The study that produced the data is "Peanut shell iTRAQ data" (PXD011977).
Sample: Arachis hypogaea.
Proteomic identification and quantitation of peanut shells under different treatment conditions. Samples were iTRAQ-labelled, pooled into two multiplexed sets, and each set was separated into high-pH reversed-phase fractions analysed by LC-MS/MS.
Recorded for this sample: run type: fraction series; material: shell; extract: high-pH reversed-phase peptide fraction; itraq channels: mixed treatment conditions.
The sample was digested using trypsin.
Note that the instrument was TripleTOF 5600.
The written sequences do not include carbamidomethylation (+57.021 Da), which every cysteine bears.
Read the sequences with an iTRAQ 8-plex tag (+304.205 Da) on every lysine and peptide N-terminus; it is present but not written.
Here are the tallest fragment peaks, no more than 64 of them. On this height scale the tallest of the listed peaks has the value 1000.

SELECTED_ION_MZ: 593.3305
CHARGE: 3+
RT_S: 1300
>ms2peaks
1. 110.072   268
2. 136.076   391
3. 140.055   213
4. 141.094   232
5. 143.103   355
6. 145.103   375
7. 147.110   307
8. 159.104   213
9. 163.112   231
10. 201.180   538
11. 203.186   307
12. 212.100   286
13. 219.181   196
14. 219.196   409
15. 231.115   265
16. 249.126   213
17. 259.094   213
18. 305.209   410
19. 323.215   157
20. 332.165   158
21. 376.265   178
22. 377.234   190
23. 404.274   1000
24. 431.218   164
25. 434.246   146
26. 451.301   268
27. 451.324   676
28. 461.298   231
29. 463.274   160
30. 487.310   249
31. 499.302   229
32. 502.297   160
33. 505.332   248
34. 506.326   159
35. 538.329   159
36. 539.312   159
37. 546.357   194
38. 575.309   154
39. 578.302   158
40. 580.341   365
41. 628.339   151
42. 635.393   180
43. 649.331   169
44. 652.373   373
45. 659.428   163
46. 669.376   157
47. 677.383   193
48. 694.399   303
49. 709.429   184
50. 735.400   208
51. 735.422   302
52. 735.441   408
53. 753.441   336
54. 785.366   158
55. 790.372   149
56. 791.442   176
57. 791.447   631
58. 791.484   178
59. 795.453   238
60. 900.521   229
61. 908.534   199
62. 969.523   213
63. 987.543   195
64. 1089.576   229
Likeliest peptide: VTFTFSPNEK
P(correct): 99%
Competing matches: n/a
Molecular formula: C68[13C]14H128N18[15N]2O23; Cleavages seen: 7 of 9; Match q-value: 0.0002; Residues whose order the peaks leave open: F3-T4, N8-E9
Matched peaks:
intact tag 305.209
b1+ 404.274
y1+ 451.324
b2-H2O+ 487.310
b2+ 505.332
y8-H2O++ 628.339
y3-NH3+ 677.383
y3+ 694.399
b4-H2O+ 735.441
b4+ 753.441
y4+ 791.447
b5+ 900.521
b6-H2O+ 969.523
b6+ 987.543